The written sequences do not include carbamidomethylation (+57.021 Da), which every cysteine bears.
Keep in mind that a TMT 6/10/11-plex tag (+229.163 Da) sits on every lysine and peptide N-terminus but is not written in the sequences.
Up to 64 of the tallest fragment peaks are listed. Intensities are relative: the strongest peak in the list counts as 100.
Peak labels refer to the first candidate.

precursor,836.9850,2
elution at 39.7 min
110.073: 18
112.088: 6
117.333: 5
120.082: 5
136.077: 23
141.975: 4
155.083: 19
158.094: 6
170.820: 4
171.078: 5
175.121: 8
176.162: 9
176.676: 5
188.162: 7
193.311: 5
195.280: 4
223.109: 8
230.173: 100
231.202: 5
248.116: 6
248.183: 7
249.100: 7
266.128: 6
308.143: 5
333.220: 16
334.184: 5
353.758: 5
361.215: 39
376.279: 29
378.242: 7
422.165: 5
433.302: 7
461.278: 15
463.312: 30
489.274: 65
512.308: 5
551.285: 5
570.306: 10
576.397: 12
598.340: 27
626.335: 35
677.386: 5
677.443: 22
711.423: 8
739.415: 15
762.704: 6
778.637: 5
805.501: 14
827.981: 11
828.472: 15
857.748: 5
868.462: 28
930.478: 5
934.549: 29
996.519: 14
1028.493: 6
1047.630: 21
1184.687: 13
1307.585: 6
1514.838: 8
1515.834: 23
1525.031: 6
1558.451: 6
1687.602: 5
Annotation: 376.279 -> y1; 463.312 -> y2; 576.397 -> y3; 677.443 -> y4; 805.501 -> y5; 934.549 -> y6; 1047.630 -> y7; 1184.687 -> y8; 361.215 -> b1; 489.274 -> b2; 626.335 -> b3; 739.415 -> b4; 868.462 -> b5; 996.519 -> b6; 333.220 -> a1; 461.278 -> a2; 598.340 -> a3; 711.423 -> a4; 827.981 -> prec-H2O 2+; 828.472 -> prec-NH3 2+; 266.128 -> internal-QH; 110.073 -> H immonium; 230.173 -> cleaved tag
Candidate: MQHLEQTLSK, probability 99%
Elemental formula: C67[13C]8H127N17[15N]2O21S | Calculated mass: 1671.9384 Da | Error: +10.2 ppm | Cleavages seen: 9 of 9 | Precursor neutral mass: 1671.955 Da

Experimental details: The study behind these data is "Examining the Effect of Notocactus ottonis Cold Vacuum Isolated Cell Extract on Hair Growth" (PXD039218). Skin proteins extracted, FASP trypsin digestion, TMT 10-plex labelling, basic pH reversed-phase stage-tip fractionation into 12 fractions, LC-MS/MS on Q Exactive. Sample conditions: organism: Mus musculus; material: skin; treatment: vehicle (propylene glycol, ethanol, water); time: 1 week; fraction: 4. Protease: trypsin. How were the spectra acquired? On Q Exactive, using HCD.